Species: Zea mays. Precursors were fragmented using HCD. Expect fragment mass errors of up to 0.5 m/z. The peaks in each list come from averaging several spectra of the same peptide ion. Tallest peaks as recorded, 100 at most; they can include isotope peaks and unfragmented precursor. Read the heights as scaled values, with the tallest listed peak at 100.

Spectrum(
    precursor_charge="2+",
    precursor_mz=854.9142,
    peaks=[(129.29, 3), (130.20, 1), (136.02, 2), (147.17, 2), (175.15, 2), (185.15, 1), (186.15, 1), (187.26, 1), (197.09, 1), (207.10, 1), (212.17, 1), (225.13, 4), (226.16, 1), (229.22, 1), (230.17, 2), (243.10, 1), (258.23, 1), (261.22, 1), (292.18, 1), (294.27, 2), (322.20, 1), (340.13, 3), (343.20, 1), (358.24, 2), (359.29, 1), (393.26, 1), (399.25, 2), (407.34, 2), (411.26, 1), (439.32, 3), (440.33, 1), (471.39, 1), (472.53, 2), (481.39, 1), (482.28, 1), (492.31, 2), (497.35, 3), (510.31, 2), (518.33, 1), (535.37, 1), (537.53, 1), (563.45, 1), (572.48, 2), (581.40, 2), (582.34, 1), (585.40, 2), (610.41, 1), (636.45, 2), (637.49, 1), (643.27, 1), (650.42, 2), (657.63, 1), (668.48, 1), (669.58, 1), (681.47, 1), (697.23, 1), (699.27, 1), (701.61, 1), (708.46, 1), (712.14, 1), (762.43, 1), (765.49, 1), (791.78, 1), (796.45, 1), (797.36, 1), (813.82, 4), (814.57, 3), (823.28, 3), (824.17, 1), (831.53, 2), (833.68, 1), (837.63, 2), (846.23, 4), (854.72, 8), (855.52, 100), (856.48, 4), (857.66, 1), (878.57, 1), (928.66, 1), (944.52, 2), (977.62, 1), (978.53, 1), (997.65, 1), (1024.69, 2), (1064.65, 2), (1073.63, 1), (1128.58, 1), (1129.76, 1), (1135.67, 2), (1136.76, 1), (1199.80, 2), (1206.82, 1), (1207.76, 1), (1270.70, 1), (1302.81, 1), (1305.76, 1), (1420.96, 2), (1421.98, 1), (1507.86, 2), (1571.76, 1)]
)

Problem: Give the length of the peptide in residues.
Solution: Residues: 15.

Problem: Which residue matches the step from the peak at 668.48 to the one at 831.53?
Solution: A residue mass of 163.06, that of tyrosine (Y), matches the observed gap of 163.05.

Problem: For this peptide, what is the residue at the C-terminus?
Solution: Lysine, symbol K.

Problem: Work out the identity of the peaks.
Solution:
129.29: y1-H2O
147.17: y1
197.09: a2
207.10: b2-H2O
225.13: b2
294.27: y2
322.20: b3-H2O
340.13: b3
407.34: y3
411.26: a4
439.32: b4
440.33: b4 M+1
492.31: b5-H2O
510.31: b5
518.33: y4-NH3
535.37: y4
537.53: b10(2+)
563.45: b6-H2O
581.40: b6
582.34: b6 M+1
636.45: y5
637.49: y5 M+1
650.42: b7-H2O
668.48: b7
708.46: b13(2+)
765.49: y6
831.53: b8
846.23: parent-H2O(2+)
878.57: y7
944.52: b9
1073.63: b10
1128.58: y9
1129.76: y9 M+1
1199.80: y10
1270.70: y11
1302.81: b12
1571.76: y14

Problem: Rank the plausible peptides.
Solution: HSDVAASYIETQLM[Oxidation]K, 0.99

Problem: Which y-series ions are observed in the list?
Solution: y1, y2, y3, y4, y5, y6, y7, y9, y10, y11 and y14.